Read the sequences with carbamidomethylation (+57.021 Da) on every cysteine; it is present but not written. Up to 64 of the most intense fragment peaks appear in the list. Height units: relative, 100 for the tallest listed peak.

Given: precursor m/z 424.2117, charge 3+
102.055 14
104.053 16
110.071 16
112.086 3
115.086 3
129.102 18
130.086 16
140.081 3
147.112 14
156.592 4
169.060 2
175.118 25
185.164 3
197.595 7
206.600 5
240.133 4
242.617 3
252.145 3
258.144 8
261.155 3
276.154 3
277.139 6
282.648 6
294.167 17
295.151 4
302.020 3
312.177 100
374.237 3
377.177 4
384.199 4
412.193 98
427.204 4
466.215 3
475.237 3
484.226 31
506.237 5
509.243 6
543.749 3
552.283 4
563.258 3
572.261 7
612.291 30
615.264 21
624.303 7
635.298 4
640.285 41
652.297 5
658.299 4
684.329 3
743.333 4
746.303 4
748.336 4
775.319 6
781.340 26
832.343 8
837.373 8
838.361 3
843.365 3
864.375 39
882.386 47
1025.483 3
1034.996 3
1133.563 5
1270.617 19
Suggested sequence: HRPTCETLEK
P(correct): 99%
PTMs: only the fixed ones; Chemical formula: C52H87N17O18S; Theoretical neutral mass: 1269.6136 Da; Precursor error: -0.2 ppm; Intensity explained: 34%; Backbone bonds with an ion: 7 of 9; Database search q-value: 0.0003
Peak labels: b7 = 882.386, b7-18 = 864.375, b6 = 781.340, precursor = 1270.617, y1-18 = 129.102, b2 = 294.167, y1-17 = 130.086, imm. H = 110.071, y1 = 147.112, imm. E = 102.055, y2-18 = 258.144, a5 = 624.303, b2-17 = 277.139, b5 = 652.297, y9 = 1133.563, b4-17 = 475.237, imm. R-17 = 112.086, y2 = 276.154

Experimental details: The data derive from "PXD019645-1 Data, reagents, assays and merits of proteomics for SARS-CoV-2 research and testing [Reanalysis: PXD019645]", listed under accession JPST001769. The data also served to build spectral libraries for DIA and PRM assays of SARS-CoV-2 proteins. The digestion used trypsin. Spectra were acquired on Orbitrap Fusion Lumos.